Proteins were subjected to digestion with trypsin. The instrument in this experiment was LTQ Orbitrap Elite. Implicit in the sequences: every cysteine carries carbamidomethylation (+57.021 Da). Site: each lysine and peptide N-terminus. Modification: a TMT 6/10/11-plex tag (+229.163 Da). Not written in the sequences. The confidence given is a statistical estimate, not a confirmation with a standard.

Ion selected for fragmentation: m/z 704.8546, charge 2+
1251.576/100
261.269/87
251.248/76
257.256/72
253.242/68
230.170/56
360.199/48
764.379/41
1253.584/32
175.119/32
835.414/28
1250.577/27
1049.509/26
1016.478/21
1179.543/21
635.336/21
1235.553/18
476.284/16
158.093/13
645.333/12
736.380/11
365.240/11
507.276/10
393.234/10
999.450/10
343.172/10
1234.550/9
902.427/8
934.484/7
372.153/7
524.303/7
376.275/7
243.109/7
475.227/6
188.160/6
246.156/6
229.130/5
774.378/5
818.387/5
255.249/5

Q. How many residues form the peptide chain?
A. 10 residues long.

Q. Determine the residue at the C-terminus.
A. R (arginine).

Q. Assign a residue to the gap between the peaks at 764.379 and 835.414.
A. Delta = 71.035; match: alanine (A) (residue mass 71.037).

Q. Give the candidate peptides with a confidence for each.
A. YNQEAVDNAR (secure, 99%)

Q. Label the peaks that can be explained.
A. y1 at 175.119, y2 at 246.156, y3 at 360.199, y4 at 475.227, y6 at 645.333, y7 at 774.378, y8 at 902.427, y9 at 1016.478, b1 at 393.234, b2 at 507.276, b3 at 635.336, b4 at 764.379, b5 at 835.414, b6 at 934.484, b7 at 1049.509, y1-17 at 158.093, y2-17 at 229.130, y3-17 at 343.172, y9-17 at 999.450, b5-17 at 818.387, a1 at 365.240, a4 at 736.380, internal NQE at 372.153, cleaved tag at 230.170

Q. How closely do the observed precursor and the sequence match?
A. Theoretical m/z 704.8545; mass error +0.1 ppm.

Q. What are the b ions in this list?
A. b1, b2, b3, b4, b5, b6 and b7.

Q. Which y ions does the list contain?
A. y1, y2, y3, y4, y6, y7, y8 and y9.

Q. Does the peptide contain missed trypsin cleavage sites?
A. None were missed.